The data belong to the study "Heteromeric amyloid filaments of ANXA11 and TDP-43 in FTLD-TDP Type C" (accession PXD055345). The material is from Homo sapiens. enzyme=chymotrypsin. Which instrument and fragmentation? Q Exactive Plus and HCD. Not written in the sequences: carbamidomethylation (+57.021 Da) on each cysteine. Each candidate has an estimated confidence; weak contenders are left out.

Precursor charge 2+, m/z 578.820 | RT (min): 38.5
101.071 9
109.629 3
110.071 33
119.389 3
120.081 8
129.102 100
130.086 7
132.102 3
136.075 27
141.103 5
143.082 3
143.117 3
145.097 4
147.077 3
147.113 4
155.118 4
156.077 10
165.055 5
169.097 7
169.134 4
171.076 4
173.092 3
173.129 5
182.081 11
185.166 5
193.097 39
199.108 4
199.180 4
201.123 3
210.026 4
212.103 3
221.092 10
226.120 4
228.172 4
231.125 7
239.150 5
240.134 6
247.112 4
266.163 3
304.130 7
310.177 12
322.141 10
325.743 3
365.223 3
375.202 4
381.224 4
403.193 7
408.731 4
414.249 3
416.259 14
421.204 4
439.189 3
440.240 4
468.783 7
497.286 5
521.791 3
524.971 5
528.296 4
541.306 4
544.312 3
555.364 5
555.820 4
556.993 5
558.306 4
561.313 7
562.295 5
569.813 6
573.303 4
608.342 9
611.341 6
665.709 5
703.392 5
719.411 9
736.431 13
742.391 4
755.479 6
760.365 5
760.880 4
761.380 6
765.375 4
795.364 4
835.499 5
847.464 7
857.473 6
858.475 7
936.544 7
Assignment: GYTVKGIQKY
Probability: 99%
Lower-ranked matches: none in contention
Modifications: none
Calculated monoisotopic mass: 1155.6288 Da
Intensity explained: 32%
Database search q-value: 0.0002
Source protein: Ornithine aminotransferase, mitochondrial (OAT, P04181)
Protein positions: 157-166
Neutral mass: 1155.625 Da
Fragment ions: Imm-Q 101.071 | Imm-Y 136.075 | y1 182.081 | a2 193.097 | b2 221.092 | b3-H2O 304.130 | y2 310.177 | b3 322.141 | b4-H2O 403.193 | b4 421.204 | y8²⁺ 468.783 | y9-H2O²⁺ 541.306 | parent-H2O²⁺ 569.813 | y5 608.342 | b7 719.411 | y6 736.431 | y7 835.499 | b8 847.464 | y8 936.544